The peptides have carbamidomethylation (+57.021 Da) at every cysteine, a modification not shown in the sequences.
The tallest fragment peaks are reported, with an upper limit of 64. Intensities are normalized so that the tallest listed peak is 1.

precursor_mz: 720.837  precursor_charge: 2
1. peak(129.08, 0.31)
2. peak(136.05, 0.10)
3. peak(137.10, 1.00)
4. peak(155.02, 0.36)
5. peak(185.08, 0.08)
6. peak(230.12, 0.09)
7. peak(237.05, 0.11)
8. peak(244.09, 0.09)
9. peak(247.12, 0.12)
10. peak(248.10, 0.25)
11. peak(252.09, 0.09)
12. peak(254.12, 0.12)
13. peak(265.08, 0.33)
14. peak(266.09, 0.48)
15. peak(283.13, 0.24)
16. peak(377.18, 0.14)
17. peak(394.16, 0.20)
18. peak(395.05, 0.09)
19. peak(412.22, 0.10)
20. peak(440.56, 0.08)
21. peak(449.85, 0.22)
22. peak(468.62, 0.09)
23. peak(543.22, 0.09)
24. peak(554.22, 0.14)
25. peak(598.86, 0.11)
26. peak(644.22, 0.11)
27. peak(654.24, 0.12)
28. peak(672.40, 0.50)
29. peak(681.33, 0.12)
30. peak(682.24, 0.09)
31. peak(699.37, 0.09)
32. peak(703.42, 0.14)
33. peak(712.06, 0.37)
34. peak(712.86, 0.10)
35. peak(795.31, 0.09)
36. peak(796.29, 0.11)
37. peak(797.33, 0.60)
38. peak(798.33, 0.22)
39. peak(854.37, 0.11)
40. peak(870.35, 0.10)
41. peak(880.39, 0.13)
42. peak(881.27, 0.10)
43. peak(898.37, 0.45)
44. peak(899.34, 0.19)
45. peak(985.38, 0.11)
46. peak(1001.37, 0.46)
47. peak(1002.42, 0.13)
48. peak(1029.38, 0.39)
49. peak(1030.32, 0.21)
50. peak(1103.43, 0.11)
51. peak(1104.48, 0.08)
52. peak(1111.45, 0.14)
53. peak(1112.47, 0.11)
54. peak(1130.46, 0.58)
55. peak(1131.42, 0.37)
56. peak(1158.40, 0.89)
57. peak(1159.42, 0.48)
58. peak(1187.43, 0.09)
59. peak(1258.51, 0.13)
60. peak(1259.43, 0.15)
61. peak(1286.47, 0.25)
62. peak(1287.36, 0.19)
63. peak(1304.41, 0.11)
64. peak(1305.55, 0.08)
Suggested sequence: SR[Label:13C(6)15N(4)]WNQDTMEQK[Label:13C(6)15N(2)]
ID confidence: 99%
Formula: C46[13C]12H91N13[15N]6O21S
Share of listed intensity explained: 64%
Measured neutral mass: 1439.659 Da
Assigned peaks: 137.10 -> y(1)-H2O; 155.02 -> y(1); 237.05 -> b(2)-NH3; 254.12 -> b(2); 265.08 -> y(2)-H2O; 266.09 -> y(2)-NH3; 283.13 -> y(2); 394.16 -> y(3)-H2O; 412.22 -> y(3) or a(3); 449.85 -> b(7)²⁺; 543.22 -> y(4); 554.22 -> b(4); 644.22 -> y(5); 654.24 -> a(5); 712.06 -> parent-H2O²⁺; 797.33 -> b(6); 798.33 -> b(6) M+1; 870.35 -> y(7)-NH3 or a(7); 880.39 -> b(7)-H2O; 898.37 -> b(7); 899.34 -> b(7) M+1; 1001.37 -> y(8); 1002.42 -> y(8) M+1; 1029.38 -> b(8); 1030.32 -> b(8) M+1; 1158.40 -> b(9); 1159.42 -> b(9) M+1; 1187.43 -> y(9); 1258.51 -> a(10); 1286.47 -> b(10); 1287.36 -> b(10) M+1

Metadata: Species: Homo sapiens. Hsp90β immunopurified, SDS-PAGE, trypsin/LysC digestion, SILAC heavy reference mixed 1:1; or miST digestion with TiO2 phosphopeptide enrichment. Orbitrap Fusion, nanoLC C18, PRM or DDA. Instrument: Orbitrap Fusion. MS2 resolution: low (0.5 m/z tolerance).